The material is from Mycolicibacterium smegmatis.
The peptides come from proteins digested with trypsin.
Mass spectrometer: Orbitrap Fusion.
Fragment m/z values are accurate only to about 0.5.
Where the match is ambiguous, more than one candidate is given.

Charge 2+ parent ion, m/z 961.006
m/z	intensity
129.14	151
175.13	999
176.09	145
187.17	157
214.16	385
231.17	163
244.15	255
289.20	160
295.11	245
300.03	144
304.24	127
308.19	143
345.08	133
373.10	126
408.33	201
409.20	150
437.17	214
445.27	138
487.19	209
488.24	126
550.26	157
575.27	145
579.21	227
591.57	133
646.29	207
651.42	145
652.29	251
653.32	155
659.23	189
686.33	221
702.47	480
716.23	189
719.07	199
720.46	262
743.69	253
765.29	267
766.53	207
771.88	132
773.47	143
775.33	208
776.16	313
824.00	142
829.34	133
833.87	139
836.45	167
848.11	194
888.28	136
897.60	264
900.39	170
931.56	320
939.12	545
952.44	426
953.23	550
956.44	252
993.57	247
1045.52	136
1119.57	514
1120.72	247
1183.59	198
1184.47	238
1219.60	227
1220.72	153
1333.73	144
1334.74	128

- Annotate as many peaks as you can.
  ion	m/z
y1	175.13
y2-NH3	295.11
b3	308.19
b4	437.17
y8²⁺	487.19
b5	550.26
y12²⁺	686.33
y6	702.47
b7	720.46
parent-H2O²⁺	952.44
y8-NH3	956.44
y10-H2O	1183.59
b11	1219.60
b11 13C	1220.72

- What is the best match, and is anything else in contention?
  IGHEIAVIDRDATAFHR (99%)

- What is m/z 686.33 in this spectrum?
  m/z 686.33 represents y12²⁺, namely the last 12 residues (AVIDRDATAFHR), charge 2+.